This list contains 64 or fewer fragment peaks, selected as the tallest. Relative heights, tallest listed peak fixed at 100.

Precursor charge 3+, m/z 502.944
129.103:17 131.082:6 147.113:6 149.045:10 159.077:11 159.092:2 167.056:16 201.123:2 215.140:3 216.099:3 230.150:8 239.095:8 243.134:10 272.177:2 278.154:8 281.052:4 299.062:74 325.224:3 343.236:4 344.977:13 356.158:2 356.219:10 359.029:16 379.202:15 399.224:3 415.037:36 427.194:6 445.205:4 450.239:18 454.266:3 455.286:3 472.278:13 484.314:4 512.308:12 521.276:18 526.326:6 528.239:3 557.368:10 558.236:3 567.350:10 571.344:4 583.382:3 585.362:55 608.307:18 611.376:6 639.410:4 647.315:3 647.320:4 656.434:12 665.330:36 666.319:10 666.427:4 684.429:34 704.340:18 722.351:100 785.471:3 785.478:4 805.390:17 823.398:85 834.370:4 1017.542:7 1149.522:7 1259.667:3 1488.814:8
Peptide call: TKLELVTGGSAATMK
Certainty: confident, 99%
Modifications: none
Formula: C64H115N17O22S
Intensity explained: 67%
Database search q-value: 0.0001
Peak annotations:
129.103 17 y1-H2O
131.082 6 internal TG-CO
147.113 6 y1
149.045 10 unassigned
159.077 11 internal TG
159.092 2 unassigned
167.056 16 unassigned
201.123 2 internal VT
215.140 3 internal LE-CO
216.099 3 internal TGG
230.150 8 b2
239.095 8 unassigned
243.134 10 internal LE
272.177 2 unassigned
278.154 8 y2
281.052 4 unassigned
299.062 74 unassigned
325.224 3 b3-H2O
343.236 4 b3
344.977 13 unassigned
356.158 2 unassigned
356.219 10 internal LEL
359.029 16 unassigned
379.202 15 y3
399.224 3 unassigned
415.037 36 unassigned
427.194 6 unassigned
445.205 4 unassigned
450.239 18 y4
454.266 3 b4-H2O
455.286 3 internal LELV
472.278 13 b4
484.314 4 internal KLEL
512.308 12 unassigned
521.276 18 y5
526.326 6 unassigned
528.239 3 unassigned
557.368 10 a5
558.236 3 unassigned
567.350 10 b5-H2O
571.344 4 unassigned
583.382 3 unassigned
585.362 55 b5
608.307 18 y6
611.376 6 unassigned
639.410 4 unassigned
647.315 3 unassigned
647.320 4 y7-H2O
656.434 12 a6
665.330 36 y7
666.319 10 unassigned
666.427 4 unassigned
684.429 34 b6
704.340 18 y8-H2O
722.351 100 y8
785.471 3 unassigned
785.478 4 b7
805.390 17 y9-H2O
823.398 85 y9
834.370 4 unassigned
1017.542 7 y11-H2O
1149.522 7 unassigned
1259.667 3 y13-H2O
1488.814 8 unassigned

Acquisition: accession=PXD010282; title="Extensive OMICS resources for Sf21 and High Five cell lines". The study covers Spodoptera frugiperda and Trichoplusia ni. Experimental condition: strain: High Five; material: cells; extract: tryptic peptides, high pH reversed-phase prefractionated; method: MaxQuant Andromeda peak list, HCD FTMS. Enzyme used for proteolysis: trypsin. Fragment m/z values are singly charged equivalents where a charge could be assigned, and as recorded otherwise.